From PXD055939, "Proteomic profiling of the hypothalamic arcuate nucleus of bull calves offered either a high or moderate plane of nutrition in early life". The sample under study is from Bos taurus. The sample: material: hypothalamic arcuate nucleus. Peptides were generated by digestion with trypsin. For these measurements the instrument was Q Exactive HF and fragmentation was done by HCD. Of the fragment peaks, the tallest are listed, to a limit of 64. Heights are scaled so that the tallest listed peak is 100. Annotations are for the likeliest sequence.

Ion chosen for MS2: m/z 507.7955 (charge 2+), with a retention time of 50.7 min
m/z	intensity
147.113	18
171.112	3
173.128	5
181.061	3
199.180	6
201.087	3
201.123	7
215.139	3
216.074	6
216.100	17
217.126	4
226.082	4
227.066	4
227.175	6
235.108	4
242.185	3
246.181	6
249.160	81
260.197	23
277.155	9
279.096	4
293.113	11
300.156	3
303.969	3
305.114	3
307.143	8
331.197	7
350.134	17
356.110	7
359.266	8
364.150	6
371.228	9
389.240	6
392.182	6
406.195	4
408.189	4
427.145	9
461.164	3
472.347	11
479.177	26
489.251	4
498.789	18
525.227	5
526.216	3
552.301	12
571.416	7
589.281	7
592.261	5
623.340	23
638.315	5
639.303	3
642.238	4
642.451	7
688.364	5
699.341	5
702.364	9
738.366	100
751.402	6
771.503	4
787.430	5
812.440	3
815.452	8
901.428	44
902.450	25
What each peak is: y1 at 147.113; y2 at 246.181; y3 at 359.266; y4 at 472.347; y5 at 571.416; y6 at 642.451; y7 at 771.503; b2-H2O at 226.082; b2-NH3 at 227.066; b3-NH3 at 356.110; b4-NH3 at 427.145; b5-H2O at 525.227; b5-NH3 at 526.216; b6-H2O at 638.315; b6-NH3 at 639.303; b7-H2O at 751.402; a2 at 216.100; prec-H2O++ at 498.789; int(EAV) at 300.156
Possible peptides:
* QDEAVILVK | very high, 99%
Molecular formula: C45H79N11O15
Intensity explained: 21%
Bond coverage: 7 of 8
Species: Bos taurus
Residues whose order the peaks leave open: Q1-D2
Looks chimeric with: LYDAYELK, 2+, precursor 507.76. Ions: y2 at 260.197; b2 at 277.155; y3 at 389.240; b3 at 392.182; y4 at 552.301; y5 at 623.340; y6 at 738.366; y7 at 901.428